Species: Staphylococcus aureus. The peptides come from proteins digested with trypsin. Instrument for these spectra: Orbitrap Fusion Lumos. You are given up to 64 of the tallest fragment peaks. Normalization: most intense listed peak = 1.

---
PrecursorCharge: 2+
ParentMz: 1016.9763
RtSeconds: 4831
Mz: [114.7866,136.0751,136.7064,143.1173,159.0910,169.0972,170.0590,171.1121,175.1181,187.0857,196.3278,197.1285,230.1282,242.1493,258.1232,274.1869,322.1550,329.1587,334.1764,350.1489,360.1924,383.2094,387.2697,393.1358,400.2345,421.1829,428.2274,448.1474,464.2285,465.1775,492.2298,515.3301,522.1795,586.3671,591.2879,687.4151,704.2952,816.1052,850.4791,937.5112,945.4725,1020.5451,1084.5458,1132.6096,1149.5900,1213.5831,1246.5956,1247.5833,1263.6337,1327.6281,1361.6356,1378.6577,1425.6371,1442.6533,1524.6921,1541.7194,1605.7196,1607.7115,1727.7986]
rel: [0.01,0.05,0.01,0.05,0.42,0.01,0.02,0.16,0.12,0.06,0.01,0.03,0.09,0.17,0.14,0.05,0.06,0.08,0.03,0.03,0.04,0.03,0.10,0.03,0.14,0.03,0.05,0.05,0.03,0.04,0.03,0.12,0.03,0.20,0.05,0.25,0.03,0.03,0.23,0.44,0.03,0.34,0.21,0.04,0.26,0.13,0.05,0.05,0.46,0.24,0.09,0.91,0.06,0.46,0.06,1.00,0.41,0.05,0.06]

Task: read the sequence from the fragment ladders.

Given a precursor m/z of 1016.9763 and a charge of 2+, the neutral mass equals 2031.938 Da.

From the C-terminus, the y series, with water plus one proton (19.018) as its origin:
y1 175.1181: +156.1003 = R
y2 274.1869: +99.0688 = V
y3 387.2697: +113.0828 = L/I
y4 515.3301: +128.0604 = Q
y5 586.3671: +71.0370 = A
y6 687.4151: +101.0480 = T
y7 850.4791: +163.0640 = Y
y8 937.5112: +87.0321 = S
y9 1084.5458: +147.0346 = M(+15.99)
y10 1213.5831: +129.0373 = E
y11 1327.6281: +114.0450 = N
y12 1442.6533: +115.0252 = D
y13 1605.7196: +163.0663 = Y
MH+ - last y ion: 427.23 = an unresolved gap

Here is the b series, read from the N-terminus and starting from a proton (1.007):
b2 171.1121: +170.1048 = a gap that may be A + V, or G + L/I (this step gives no order)
b3 242.1493: +71.0372 = A
b4 428.2274: +186.0781 = W
b5 591.2879: +163.0605 = Y

Combined: (170.1048 Da)AWYDNEM[Oxidation]SYTAQLVR. These steps give only the mass of each gap. I and L are not distinguished.

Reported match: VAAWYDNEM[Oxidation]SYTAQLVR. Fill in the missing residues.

Gap 170.1048 -> VA (170.106)
Whole peptide: calculated 2031.936 Da, measured 2031.938.

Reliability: 0.99
Peak annotations: Y immonium = 136.0751; a2+ = 143.1173; W immonium = 159.0910; b2+ = 171.1121; y1+ = 175.1181; internal-AW-CO = 230.1282; b3+ = 242.1493; internal-AW = 258.1232; y2+ = 274.1869; internal-WY-CO = 322.1550; internal-AAW = 329.1587; internal-WY = 350.1489; y3+ = 387.2697; a4+ = 400.2345; internal-AWY = 421.1829; b4+ = 428.2274; internal-WYD = 465.1775; y4+ = 515.3301; internal-YDNE = 522.1795; y5+ = 586.3671; b5+ = 591.2879; y6+ = 687.4151; y7+ = 850.4791; y8+ = 937.5112; y9-CH4SO+ = 1020.5451; y9+ = 1084.5458; y10-CH4SO+ = 1149.5900; y10+ = 1213.5831; y11-CH4SO+ = 1263.6337; y11+ = 1327.6281; y12-CH4SO+ = 1378.6577; y12-NH3+ = 1425.6371; y12+ = 1442.6533; y13-CH4SO+ = 1541.7194; y13+ = 1605.7196; y14-CH4SO+ = 1727.7986